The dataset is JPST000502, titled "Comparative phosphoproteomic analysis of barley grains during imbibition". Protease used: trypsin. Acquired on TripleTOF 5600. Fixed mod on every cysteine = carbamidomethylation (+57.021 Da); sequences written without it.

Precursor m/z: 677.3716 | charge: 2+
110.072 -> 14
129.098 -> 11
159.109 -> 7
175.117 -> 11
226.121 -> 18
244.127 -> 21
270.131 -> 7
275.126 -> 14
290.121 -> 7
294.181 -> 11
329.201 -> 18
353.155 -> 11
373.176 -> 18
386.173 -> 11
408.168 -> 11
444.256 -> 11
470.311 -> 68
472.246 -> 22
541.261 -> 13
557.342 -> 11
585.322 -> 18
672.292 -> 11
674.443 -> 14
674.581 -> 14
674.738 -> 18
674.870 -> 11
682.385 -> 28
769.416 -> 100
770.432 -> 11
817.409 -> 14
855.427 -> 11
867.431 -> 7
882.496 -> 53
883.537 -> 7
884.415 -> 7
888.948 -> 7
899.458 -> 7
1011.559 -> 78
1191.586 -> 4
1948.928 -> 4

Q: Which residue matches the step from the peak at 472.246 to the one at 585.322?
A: The difference is 113.076, which corresponds to leucine or isoleucine (L/I), residue mass 113.084.

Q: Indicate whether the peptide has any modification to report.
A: No reportable modification.

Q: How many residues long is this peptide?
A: A total of 13 residues.

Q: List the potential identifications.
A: VSGVEISPDPVVR
Reliability: 99%
Alternative assignments: none in contention

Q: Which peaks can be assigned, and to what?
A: [(175.117, "y1"), (226.121, "b3-H2O"), (244.127, "b3"), (470.311, "y4"), (472.246, "b5"), (585.322, "b6"), (682.385, "y6"), (769.416, "b8"), (882.496, "y8"), (1011.559, "y9")]